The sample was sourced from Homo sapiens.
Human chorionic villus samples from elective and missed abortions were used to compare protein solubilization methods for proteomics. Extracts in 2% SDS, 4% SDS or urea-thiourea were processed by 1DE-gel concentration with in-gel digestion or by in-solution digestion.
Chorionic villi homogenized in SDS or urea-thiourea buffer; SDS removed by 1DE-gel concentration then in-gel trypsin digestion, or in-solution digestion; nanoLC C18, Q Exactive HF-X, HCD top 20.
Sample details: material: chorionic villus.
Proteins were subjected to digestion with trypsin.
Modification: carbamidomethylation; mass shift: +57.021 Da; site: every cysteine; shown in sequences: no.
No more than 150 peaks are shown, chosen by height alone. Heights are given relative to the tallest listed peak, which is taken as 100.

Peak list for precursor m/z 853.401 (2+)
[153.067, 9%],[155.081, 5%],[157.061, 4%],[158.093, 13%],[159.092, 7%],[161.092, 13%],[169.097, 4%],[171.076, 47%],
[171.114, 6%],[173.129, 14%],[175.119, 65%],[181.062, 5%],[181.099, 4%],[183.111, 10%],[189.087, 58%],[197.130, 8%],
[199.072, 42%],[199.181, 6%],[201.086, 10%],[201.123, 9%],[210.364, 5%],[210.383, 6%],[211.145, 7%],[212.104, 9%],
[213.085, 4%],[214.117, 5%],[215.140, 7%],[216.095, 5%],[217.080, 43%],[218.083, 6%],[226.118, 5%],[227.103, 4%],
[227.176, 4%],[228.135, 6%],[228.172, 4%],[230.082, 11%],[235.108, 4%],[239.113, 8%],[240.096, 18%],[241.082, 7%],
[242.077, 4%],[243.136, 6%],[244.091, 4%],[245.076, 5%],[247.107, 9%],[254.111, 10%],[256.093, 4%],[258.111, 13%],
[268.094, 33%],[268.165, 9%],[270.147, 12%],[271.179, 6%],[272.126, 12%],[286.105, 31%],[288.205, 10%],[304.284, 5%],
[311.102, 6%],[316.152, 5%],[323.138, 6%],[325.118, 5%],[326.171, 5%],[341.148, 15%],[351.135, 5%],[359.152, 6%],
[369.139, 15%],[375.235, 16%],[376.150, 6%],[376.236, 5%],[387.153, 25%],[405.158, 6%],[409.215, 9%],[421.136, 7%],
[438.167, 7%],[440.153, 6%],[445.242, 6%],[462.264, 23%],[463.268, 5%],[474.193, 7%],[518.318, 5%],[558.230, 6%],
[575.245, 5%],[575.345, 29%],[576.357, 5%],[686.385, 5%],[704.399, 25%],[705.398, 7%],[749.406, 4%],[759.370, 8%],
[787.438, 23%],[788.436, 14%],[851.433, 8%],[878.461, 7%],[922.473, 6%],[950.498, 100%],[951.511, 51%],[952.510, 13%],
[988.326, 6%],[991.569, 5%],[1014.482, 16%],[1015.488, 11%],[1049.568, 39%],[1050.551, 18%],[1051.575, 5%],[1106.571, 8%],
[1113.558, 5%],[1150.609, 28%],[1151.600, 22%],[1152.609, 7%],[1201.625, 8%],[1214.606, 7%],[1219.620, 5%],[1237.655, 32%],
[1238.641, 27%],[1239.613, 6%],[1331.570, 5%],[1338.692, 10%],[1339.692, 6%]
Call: DTSTSTVYM(ox)ELSSLR (confidence 0.99)
Calculated monoisotopic mass: 1704.7876 Da
Bond coverage: 12 of 14
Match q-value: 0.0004
Source protein: Immunoglobulin heavy variable 1-46 (IGHV1-46, P01743)
Position in protein: 92-106
Protein's organism: Homo sapiens
Neutral mass: 1704.787 Da
Labelled peaks: [(950.50, "y8-CH4SO"), (175.12, "y1"), (189.09, "a2"), (217.08, "b2"), (199.07, "b2-H2O"), (1049.57, "y9-CH4SO"), (286.11, "b3-H2O"), (575.35, "y5"), (1150.61, "y10-CH4SO"), (387.15, "b4-H2O"), (704.40, "y6"), (462.26, "y4"), (1014.48, "y8"), (375.24, "y3"), (158.09, "y1-NH3"), (1015.49, "y8 isotope"), (1338.69, "y12-CH4SO"), (288.21, "y2"), (851.43, "y7"), (1214.61, "y10"), (705.40, "y6 isotope"), (271.18, "y2-NH3"), (405.16, "b4"), (1339.69, "y12-CH4SO isotope"), (445.24, "y4-NH3"), (218.08, "b2 isotope"), (463.27, "y4 isotope"), (1331.57, "b12"), (1113.56, "y9"), (686.39, "y6-H2O"), (376.24, "y3 isotope")]